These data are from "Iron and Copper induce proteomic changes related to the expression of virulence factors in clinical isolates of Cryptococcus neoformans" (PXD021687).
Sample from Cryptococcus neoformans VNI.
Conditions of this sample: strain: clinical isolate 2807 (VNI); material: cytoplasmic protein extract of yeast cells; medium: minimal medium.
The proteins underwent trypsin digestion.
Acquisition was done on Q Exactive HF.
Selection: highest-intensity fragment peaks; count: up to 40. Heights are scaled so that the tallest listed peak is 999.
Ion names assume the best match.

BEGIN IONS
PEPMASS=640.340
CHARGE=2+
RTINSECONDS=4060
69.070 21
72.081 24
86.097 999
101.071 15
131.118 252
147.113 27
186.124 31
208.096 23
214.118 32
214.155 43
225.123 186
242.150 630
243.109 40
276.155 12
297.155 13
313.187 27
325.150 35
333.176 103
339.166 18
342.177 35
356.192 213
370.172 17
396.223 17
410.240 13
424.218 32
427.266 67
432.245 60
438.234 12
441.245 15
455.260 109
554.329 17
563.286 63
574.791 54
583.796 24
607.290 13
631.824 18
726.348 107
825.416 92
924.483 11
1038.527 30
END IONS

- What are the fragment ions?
  147.113	y1 +K
276.155	y2 +E
333.176	y3 +G
432.245	y4 +V
563.286	y5 +M
726.348	y6 +Y
825.416	y7 +V
924.483	y8 +V
1038.527	y9 +N
583.796	y10^2 +Q
242.150	b2 +IQ
356.192	b3 +N
455.260	b4 +V
554.329	b5 +V
574.791	y10-18^2
225.123	b2-17
339.166	b3-17
438.234	b4-17
214.155	a2
427.266	a4
631.824	precursor-17^2
186.124	int. NV-28
214.118	int. NV
243.109	int. QN
313.187	int. NVV
342.177	int. QNV
441.245	int. QNVV
72.081	V immonium
86.097	L/I immonium
101.071	Q immonium

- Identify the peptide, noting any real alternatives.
  IQNVVYMVGEK
P(correct): 99%
Not ruled out: none in contention